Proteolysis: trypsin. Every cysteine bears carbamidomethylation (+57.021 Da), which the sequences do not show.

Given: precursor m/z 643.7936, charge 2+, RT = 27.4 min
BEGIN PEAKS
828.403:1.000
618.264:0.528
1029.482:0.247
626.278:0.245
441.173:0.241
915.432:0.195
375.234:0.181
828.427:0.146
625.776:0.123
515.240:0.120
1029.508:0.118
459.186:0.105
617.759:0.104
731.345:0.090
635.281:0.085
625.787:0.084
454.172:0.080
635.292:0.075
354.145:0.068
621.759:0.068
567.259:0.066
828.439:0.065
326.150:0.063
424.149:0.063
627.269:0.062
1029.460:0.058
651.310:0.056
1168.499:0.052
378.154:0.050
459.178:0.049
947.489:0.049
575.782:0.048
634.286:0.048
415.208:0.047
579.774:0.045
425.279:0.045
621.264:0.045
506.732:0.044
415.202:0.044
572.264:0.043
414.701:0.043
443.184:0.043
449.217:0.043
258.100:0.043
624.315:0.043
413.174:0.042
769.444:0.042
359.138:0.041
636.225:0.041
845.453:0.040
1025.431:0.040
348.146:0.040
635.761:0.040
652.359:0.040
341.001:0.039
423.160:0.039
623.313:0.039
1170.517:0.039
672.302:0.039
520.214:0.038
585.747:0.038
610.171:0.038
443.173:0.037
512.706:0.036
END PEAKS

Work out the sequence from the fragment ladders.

The precursor at m/z 643.7936, charge 2+, has a neutral mass of 1285.573 Da.

y ladder from the C-terminus, baseline water + proton = 19.018:
y(n) 375.234: +356.216 = a gap, left open
y(n) 618.264: +243.030 = Y(+79.97)
y(n) 731.345: +113.081 = L/I
y(n) 828.403: +97.058 = P
y(n) 915.432: +87.029 = S
y(n) 1029.482: +114.050 = N
From the last y ion up to MH+: 257.10 = possibly A + W, or C(+57.02) + P, or E + Q

b series, read from the N-terminus, beginning at a proton (1.007):
b(n) 459.186: +458.179 = a gap, left open
b(n) 1025.431: +566.245 = a gap, left open
How far from the last b ion to MH+ minus water? 243.14 = possibly D + K, or R + S

From b 1025.431, y 375.234 and the neutral mass: 113.08 = L/I

These steps get as far as <257.10>NSPLY[+79.9663]L<243.14>, leaving the gaps open. Leu and Ile weigh the same, so both are written L.

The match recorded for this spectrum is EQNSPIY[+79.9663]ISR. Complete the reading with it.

257.10: EQ, 257.101 by calculation
243.14: SR, 243.133 by calculation
Peptide mass: 1285.570 Da (calculated).

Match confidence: 0.99
Fragment ions:
- 375.234: y3
- 618.264: y4
- 731.345: y5
- 828.403: y6
- 414.701: y6++
- 915.432: y7
- 1029.482: y8
- 515.240: y8++
- 459.186: b4
- 1025.431: b8
- 449.217: y7-H2O++
- 506.732: y8-NH3++
- 354.145: b3-H2O
- 441.173: b4-H2O
- 651.310: b6-H2O
- 635.281: prec-NH3++
- 454.172: internal-PIY[+79.9663]
- 567.259: internal-PIY[+79.9663]I
- 415.202: y6++ iso1